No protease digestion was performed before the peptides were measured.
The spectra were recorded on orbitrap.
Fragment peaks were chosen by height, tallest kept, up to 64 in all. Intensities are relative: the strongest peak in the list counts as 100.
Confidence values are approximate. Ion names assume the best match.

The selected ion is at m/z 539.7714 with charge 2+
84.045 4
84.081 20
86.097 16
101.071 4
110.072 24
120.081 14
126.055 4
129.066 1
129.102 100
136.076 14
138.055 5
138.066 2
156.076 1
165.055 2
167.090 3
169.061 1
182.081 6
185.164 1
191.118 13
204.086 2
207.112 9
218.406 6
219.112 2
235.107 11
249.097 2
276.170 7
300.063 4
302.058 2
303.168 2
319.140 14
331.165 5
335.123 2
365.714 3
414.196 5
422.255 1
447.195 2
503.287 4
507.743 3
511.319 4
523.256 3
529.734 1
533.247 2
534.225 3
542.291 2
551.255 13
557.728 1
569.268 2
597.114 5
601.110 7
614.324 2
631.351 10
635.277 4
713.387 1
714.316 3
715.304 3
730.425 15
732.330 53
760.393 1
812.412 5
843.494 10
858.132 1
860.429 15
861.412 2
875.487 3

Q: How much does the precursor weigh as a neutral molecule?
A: Neutral mass = 2 × (m/z − 1.00728) = 1077.528 Da.

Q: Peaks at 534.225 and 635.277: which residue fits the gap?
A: The two peaks differ by 101.052; this matches threonine (T), residue mass 101.048.

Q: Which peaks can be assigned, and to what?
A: {"182.081": "y1 +Y", "319.140": "y2 +H", "447.195": "y3 +Q", "534.225": "y4 +S", "635.277": "y5 +T", "732.330": "y6 +P", "860.429": "y7 +K", "219.112": "b2 +AF", "760.393": "b7", "714.316": "y6-H2O", "715.304": "y6-NH3", "614.324": "b6-H2O", "191.118": "a2", "414.196": "internal-PTSQ", "551.255": "internal-PTSQH", "84.045": "Imm-Q-NH3", "84.081": "Imm-K-NH3", "101.071": "Imm-Q", "110.072": "Imm-H", "120.081": "Imm-F", "136.076": "Imm-Y"}

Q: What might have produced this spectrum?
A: AFKPTSQHY 0.99

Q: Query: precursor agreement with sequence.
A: Against the calculated m/z of 539.7694, the error is +3.6 ppm.

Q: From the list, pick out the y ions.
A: y1, y2, y3, y4, y5, y6 and y7.